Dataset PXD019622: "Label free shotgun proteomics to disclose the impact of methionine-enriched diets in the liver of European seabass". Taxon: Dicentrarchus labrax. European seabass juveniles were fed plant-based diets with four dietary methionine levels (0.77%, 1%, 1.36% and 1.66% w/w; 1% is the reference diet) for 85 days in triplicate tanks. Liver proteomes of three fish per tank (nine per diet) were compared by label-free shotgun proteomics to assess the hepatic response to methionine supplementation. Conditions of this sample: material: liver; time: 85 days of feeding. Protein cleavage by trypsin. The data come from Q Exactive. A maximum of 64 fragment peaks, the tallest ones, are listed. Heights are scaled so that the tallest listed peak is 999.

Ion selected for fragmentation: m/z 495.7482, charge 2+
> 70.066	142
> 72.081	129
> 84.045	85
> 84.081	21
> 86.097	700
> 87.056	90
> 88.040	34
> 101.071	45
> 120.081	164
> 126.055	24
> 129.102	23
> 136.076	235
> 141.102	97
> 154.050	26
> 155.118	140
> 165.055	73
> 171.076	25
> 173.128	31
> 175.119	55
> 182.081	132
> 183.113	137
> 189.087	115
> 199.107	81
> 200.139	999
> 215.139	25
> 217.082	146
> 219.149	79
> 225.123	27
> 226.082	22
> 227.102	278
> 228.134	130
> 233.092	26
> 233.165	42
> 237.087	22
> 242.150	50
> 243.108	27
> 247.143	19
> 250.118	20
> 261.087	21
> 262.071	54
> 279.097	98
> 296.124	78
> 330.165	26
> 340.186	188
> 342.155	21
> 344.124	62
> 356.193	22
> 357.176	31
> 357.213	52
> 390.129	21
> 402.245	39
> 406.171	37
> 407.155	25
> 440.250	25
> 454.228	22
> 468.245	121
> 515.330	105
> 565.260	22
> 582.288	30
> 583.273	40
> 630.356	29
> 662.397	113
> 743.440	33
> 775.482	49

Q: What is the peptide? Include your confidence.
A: {"NIPELQNY": "high, 98%"}

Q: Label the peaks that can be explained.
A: {"immonium P": 70.066, "immonium E-H2O": 84.045, "immonium L/I": 86.097, "a1": 87.056, "immonium Q": 101.071, "immonium Y": 136.076, "y1": 182.081, "int PE-CO": 199.107, "a2": 200.139, "int PE": 227.102, "b2": 228.134, "int LQ": 242.150, "int QN": 243.108, "y2-NH3": 279.097, "y2": 296.124, "int IPE": 340.186, "int LQN": 356.193, "y3-H2O": 406.171, "y3-NH3": 407.155, "b4": 454.228, "int PELQ": 468.245, "int PELQN": 582.288}
Likely also present: SELFINLR (2+, m/z 496.28): y1 175.119, b2 217.082, b3 330.165, y3 402.245, y4 515.330, y5 662.397, y6 775.482